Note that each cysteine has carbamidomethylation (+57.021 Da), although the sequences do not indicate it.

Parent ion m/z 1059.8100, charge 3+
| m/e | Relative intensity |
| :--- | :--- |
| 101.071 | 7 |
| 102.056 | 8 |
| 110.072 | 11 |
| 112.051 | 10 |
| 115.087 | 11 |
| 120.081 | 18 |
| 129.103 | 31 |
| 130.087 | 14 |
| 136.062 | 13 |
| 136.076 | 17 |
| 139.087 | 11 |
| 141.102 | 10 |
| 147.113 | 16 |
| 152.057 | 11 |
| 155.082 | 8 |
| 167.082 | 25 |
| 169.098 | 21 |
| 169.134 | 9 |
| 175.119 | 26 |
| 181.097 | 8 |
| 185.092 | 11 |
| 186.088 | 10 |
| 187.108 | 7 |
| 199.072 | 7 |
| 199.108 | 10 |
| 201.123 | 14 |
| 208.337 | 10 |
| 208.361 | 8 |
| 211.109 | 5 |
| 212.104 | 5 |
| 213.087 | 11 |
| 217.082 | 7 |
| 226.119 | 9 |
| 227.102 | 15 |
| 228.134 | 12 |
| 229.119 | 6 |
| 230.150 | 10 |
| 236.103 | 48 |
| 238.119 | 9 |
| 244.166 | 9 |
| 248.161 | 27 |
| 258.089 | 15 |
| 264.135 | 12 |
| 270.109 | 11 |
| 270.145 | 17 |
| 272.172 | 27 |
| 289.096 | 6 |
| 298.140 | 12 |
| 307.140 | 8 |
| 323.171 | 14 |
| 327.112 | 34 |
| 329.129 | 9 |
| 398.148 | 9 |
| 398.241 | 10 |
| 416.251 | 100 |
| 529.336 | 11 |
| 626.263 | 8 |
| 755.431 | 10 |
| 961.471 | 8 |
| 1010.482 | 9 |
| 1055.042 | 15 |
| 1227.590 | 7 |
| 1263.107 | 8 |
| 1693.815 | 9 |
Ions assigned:
- y1 +K, 147.113
- y2 +T, 248.161
- y4 +PA, 416.251
- y5 +I, 529.336
- y7 +PE, 755.431
- y19^2, 1055.042
- y22^2 +SEE, 1227.590
- y23^2 +A, 1263.107
- b2 +DL, 229.119
- y1-H2O, 129.103
- y1-NH3, 130.087
- y2-H2O, 230.150
- y4-H2O, 398.241
- b2-H2O, 211.109
- b3-H3PO4, 298.140
- b6-H3PO4, 626.263
- a2, 201.123
- int(PAT), 270.145
- int(PCA), 329.129
- imm(E), 102.056
Ranking:
* DLS[+79.9663]PCASEEPTETATIEREPEPEIPATK (0.90)
Mods: phosphorylation on S3
Chemical formula: C130H210N33O55PS
Monoisotopic mass: 3176.4108 Da
Precursor error: -0.8 ppm
Share of listed intensity explained: 37%
Backbone bonds with an ion: 9 of 27
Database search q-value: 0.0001
Protein: Involucrin repeat protein (NCU02793, V5IRA6)
Protein's organism: Neurospora crassa
Observed mass: 3176.408 Da
Residues the ladder does not order: D1-L2, S3-C5, S7-E9, P10-E21, P22-E23, P25-A26

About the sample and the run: Origin (species): Neurospora crassa. Enzyme used for proteolysis: trypsin. The instrument in this experiment was Q Exactive.